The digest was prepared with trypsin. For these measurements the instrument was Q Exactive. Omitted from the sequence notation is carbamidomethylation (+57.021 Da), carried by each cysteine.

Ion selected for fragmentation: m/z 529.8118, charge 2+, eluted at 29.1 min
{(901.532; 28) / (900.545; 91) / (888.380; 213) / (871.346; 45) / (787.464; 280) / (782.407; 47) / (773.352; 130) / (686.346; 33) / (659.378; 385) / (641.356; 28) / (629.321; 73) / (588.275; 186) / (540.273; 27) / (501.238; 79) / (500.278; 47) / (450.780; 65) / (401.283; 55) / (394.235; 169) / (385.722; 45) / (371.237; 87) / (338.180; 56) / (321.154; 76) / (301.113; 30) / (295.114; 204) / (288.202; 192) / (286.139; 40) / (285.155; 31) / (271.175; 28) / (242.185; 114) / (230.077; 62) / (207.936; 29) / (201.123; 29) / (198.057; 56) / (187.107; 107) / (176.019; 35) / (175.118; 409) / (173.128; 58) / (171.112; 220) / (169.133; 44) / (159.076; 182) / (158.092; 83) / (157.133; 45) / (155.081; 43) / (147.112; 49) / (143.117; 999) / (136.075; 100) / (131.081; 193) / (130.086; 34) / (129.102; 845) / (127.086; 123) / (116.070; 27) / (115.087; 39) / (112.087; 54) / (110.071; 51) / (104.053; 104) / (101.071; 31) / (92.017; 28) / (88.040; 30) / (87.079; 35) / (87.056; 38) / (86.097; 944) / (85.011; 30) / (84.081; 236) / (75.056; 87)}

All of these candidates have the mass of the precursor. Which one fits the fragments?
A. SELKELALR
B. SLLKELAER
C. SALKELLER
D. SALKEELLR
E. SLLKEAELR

Selected: D, SALKEELLR.

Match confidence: high, 99%
Assigned peaks: K-NH3 immonium = 84.081 | L/I immonium = 86.097 | R-NH3 immonium = 112.087 | a2 = 131.081 | y1-NH3 = 158.092 | b2 = 159.076 | y1 = 175.118 | y2-NH3 = 271.175 | y2 = 288.202 | y6-NH3²⁺ = 385.722 | y6²⁺ = 394.235 | y3 = 401.283 | y7²⁺ = 450.780 | y5-H2O = 641.356 | y5 = 659.378 | y6 = 787.464 | y7 = 900.545
Another precursor seems to contribute: GIDNASYYR, charge 2, m/z 529.75; its peaks: b2 = 171.112 | b3 = 286.139 | y2 = 338.180 | y4 = 588.275 | y6 = 773.352 | y7 = 888.380